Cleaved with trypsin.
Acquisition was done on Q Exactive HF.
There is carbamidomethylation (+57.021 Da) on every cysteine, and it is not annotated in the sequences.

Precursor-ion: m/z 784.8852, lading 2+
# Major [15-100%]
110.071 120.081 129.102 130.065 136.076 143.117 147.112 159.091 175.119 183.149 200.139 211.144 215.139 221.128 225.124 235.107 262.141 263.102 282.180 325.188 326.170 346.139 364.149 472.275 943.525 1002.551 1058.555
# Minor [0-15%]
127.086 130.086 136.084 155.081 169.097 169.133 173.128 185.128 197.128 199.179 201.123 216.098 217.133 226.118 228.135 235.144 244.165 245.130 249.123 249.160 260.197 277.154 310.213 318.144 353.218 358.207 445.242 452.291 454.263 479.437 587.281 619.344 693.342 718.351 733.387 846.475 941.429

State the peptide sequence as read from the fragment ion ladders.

For the precursor at m/z 784.8852 in charge state 2+, the neutral mass is 1567.756 Da.

y series (read from the C-terminus; start 19.018, water plus a proton):
y1 147.112: +128.094 = K
y2 262.141: +115.029 = D
y4 472.275: +210.134 = a gap that could be L/I + P
y5 619.344: +147.069 = F
y6 733.387: +114.043 = N
y7 846.475: +113.088 = L/I
y8 943.525: +97.050 = P
y9 1058.555: +115.030 = D
What is left from the last y ion to MH+: 510.21 = an unread stretch

b series, read from the N-terminus, starting from a proton (1.007):
b2 263.102: +262.095 = a gap that could be D + F, or M + M
b3 364.149: +101.047 = T

Given the precursor mass, the b ion at 364.149 and the y ion at 1058.555 break bonds that are 147.07 apart: F

Partial sequence: [gap 262.095]TFDPLNF[gap 210.134]DK. Mass does not tell L from I, so L stands for either.

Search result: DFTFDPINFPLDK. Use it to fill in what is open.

The gap of 262.095 is DF, calculated 262.095.
The gap of 210.134 is PL, calculated 210.137.
The whole peptide comes to 1567.756 Da, against 1567.756 measured.

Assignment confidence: 99%
Ion assignments: F immonium (120.081) | y1-H2O (129.102) | y1-NH3 (130.086) | y1 (147.112) | internal PI-CO (183.149) | internal IN-CO (200.139) | internal PI (211.144) | internal FP-CO (217.133) | internal FT-CO (221.128) | internal IN (228.135) | a2 (235.107) | internal FP (245.130) | internal FT (249.123) | y2 (262.141) | b2 (263.102) | internal PIN (325.188) | internal DPI (326.170) | b3-H2O (346.139) | b3 (364.149) | y4-H2O (454.263) | y4 (472.275) | y5 (619.344) | y6 (733.387) | y7 (846.475) | y8 (943.525) | y9 (1058.555)